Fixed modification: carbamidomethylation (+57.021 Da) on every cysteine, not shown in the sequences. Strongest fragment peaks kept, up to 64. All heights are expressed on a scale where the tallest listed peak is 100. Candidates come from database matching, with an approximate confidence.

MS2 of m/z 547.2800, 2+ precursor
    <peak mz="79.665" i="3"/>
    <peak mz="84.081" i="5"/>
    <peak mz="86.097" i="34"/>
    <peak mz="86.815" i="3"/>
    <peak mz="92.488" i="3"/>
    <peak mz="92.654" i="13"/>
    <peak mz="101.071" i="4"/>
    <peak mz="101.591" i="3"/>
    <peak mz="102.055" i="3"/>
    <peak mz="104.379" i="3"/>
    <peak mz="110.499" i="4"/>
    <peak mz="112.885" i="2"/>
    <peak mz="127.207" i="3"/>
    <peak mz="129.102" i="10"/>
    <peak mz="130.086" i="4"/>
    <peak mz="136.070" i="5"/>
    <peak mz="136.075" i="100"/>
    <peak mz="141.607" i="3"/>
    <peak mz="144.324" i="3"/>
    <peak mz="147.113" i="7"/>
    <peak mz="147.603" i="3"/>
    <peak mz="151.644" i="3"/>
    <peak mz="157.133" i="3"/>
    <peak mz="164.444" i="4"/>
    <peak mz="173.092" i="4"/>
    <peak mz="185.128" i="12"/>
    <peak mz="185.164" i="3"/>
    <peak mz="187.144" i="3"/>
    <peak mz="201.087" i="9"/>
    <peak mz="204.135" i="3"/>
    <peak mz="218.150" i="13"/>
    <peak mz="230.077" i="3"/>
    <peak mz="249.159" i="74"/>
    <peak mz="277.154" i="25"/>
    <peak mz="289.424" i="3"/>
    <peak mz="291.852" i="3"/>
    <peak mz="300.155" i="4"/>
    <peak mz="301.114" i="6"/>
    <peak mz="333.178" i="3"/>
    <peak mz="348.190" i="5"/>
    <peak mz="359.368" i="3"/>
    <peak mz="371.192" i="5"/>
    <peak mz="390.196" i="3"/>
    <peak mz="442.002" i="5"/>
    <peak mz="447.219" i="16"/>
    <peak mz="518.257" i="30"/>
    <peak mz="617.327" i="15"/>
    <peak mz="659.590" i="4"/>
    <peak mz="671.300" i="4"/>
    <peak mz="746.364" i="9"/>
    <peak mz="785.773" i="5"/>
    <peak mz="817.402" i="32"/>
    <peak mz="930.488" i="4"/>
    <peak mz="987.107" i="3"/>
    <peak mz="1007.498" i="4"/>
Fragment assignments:
| m/z | ion |
|---|---|
| 147.11 | y1 |
| 218.15 | y2 |
| 333.18 | y3 |
| 390.20 | y4 |
| 447.22 | y5 |
| 518.26 | y6 |
| 617.33 | y7 |
| 746.36 | y8 |
| 817.40 | y9 |
| 930.49 | y10 |
| 277.15 | b2 |
| 348.19 | b3 |
| 129.10 | y1-18 |
| 130.09 | y1-17 |
| 249.16 | a2 |
| 157.13 | internal LA-28 |
| 173.09 | internal AE-28 |
| 185.13 | internal LA |
| 201.09 | internal AE |
| 230.08 | internal GGD |
| 300.16 | internal AEV |
| 301.11 | internal AGGD |
| 371.19 | internal AEVA |
| 84.08 | Imm-K-17 |
| 86.10 | Imm-L/I |
| 102.06 | Imm-E |
| 136.08 | Imm-Y |
Candidates:
1. YLAEVAGGDAK (confidence 0.99)
PTMs: none; Monoisotopic mass: 1092.5451 Da; Precursor mass error: +0.3 ppm; Intensity explained: 81%; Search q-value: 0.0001; Protein: 14-3-3 domain-containing protein (ywhaq, A0A671YPV9); Protein positions: 146-156; Order taken from the database: none

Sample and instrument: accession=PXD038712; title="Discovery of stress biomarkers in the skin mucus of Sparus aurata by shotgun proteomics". The sample derives from Sparus aurata. The sample: material: skin mucus; treatment: hypoxia. Peptides were generated by digestion with trypsin. The mass spectrometer used for acquisition was Q Exactive.